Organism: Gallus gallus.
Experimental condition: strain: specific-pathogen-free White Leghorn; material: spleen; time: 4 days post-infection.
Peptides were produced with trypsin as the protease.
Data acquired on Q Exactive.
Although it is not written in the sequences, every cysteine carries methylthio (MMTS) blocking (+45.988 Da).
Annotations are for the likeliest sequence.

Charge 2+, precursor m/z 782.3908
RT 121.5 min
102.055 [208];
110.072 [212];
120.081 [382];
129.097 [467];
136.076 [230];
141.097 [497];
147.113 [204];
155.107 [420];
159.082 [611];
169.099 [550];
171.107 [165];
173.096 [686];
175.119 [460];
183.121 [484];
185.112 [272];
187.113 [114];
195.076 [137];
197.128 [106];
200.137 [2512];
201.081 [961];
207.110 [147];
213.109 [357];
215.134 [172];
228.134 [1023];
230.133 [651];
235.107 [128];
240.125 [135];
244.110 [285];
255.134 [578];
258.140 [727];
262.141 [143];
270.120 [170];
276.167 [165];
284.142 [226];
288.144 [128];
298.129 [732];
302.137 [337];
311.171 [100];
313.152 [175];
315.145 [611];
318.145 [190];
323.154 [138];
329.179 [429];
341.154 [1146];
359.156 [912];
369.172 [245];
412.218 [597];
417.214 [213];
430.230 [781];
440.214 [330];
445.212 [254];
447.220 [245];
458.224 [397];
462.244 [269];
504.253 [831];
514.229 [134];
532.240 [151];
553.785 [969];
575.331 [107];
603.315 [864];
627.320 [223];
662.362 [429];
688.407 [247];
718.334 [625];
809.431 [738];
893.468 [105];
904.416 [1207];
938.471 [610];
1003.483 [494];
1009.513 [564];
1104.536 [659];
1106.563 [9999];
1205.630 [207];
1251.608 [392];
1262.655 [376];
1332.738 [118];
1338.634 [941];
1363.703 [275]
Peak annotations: [(175.12, "y1"), (276.17, "y2"), (462.24, "y3"), (575.33, "y4"), (662.36, "y5"), (809.43, "y6"), (938.47, "y7"), (1009.51, "y8"), (1106.56, "y9"), (553.79, "y9^2"), (1205.63, "y10"), (603.32, "y10^2"), (1262.66, "y11"), (1363.70, "y12"), (302.14, "b3"), (359.16, "b4"), (458.22, "b5"), (440.21, "b5-H2O"), (430.23, "a5"), (169.10, "int PA"), (197.13, "int VP"), (235.11, "int FS"), (445.21, "int PAEF"), (532.24, "int PAEFS"), (102.06, "immonium E"), (120.08, "immonium F")]
Interpretation: AETGVPAEFSIWTR (firm)
Modifications: none; Theoretical neutral mass: 1562.7729 Da; Intensity explained: 47%; Cleavages seen: 12 of 13; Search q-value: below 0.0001; Observed mass: 1562.767 Da; Order not shown by the fragments: A1-E2
Probable second peptide in the scan: NISFTVWDVGGQDK, 2+, precursor 783.38. Ions: y1 147.11, b2 228.13, y2 262.14, y4 447.22, y7 718.33, y8 904.42, y9 1003.48, y10 1104.54, y11 1251.61, y12 1338.63